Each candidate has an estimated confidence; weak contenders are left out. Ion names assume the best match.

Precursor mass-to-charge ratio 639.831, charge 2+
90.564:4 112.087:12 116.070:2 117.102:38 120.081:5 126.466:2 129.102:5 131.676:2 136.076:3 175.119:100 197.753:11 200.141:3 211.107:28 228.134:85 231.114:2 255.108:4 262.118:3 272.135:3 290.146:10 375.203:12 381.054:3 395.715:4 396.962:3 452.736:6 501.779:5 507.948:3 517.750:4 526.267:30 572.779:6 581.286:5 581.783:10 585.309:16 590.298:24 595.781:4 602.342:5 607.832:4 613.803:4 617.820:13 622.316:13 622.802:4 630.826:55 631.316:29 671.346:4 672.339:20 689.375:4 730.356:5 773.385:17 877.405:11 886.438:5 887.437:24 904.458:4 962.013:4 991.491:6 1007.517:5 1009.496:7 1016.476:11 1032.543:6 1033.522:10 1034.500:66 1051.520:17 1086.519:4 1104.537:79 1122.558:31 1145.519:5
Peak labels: y1 175.119; y2 290.146; y5 602.342; y6 689.375; y7(2+) 395.715; y8 904.458; y8(2+) 452.736; y9 1051.520; y9(2+) 526.267; b2 228.134; b3 375.203; b5 590.298; b10 1104.537; y2-H2O 272.135; y5-NH3 585.309; y6-H2O 671.346; y6-NH3 672.339; y7-NH3 773.385; y8-H2O 886.438; y8-NH3 887.437; y9-H2O 1033.522; y9-NH3 1034.500; y9-NH3(2+) 517.750; y10-H2O(2+) 581.286; y10-NH3(2+) 581.783; b2-NH3 211.107; b10-H2O 1086.519; a2 200.141; p-H2O(2+) 630.826; p-NH3(2+) 631.316; internal FN 262.118; immonium R-NH3 112.087; immonium F 120.081
Rank 1: VQFNTSGVRDR (prob. 99%)
PTMs: none; Theoretical neutral mass: 1277.6476 Da; Share of listed intensity explained: 76%; Cleavages seen: 7 of 10; Protein's organism: Sordaria macrospora

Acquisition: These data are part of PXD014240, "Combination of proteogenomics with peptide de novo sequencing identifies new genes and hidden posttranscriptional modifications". Biological source: Sordaria macrospora. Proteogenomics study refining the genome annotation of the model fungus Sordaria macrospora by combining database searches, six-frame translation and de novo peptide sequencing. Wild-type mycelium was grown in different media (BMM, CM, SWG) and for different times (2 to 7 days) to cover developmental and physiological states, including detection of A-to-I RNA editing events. Sample conditions: strain: R19027 (wild type); genotype: wild type; genome: PRJNA391581; material: mycelium; time: 7 days; medium: BMM liquid medium; method: trypsin digestion, pH 8. enzyme=trypsin.